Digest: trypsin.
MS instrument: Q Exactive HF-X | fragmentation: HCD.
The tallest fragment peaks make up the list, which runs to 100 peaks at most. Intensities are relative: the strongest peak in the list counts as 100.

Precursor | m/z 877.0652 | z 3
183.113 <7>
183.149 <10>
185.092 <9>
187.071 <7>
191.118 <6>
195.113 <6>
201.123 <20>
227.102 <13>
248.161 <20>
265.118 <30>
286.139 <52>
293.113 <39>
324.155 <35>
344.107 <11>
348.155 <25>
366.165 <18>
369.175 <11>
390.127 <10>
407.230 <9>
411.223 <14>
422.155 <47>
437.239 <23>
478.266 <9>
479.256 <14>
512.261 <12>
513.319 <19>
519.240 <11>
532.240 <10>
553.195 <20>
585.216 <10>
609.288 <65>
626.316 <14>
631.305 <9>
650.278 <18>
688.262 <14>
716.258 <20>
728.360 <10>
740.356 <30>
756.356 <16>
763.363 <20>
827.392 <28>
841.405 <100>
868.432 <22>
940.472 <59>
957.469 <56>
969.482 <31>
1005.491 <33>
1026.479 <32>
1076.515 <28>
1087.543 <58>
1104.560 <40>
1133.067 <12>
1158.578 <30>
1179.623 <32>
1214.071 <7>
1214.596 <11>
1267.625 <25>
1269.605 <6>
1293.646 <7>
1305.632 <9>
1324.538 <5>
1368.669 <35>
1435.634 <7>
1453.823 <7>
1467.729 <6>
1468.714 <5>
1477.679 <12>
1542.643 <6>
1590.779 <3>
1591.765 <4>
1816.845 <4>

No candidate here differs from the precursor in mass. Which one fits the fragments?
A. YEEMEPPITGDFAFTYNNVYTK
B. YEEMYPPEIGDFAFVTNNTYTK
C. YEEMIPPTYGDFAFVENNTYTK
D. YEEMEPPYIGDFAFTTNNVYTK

B

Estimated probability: 0.99
Fragment annotation: 248.161 = y2; 411.223 = y3; 626.316 = y5; 740.356 = y6; 841.405 = y7; 940.472 = y8; 1087.543 = y9; 1158.578 = y10; 1590.779 = y14; 957.469 = y17++; 293.113 = b2; 422.155 = b3; 553.195 = b4; 716.258 = b5; 1324.538 = b11; 1542.643 = b13; 609.288 = y5-NH3; 265.118 = a2; 688.262 = a5; 183.113 = VT-H2O internal; 195.113 = PP internal; 201.123 = VT internal; 227.102 = PE internal; 324.155 = PPE internal; 348.155 = TYT-H2O internal; 366.165 = TYT internal; 437.239 = PPEI internal
Apparently also in the isolation window: VGEVTYVELLMDAEGK, charge 2, m/z 876.94; its peaks: 286.139 = b3; 519.240 = y5; 650.278 = y6; 763.363 = y7; 1005.491 = y9; 1104.560 = y10; 1267.625 = y11; 1368.669 = y12; 1467.729 = y13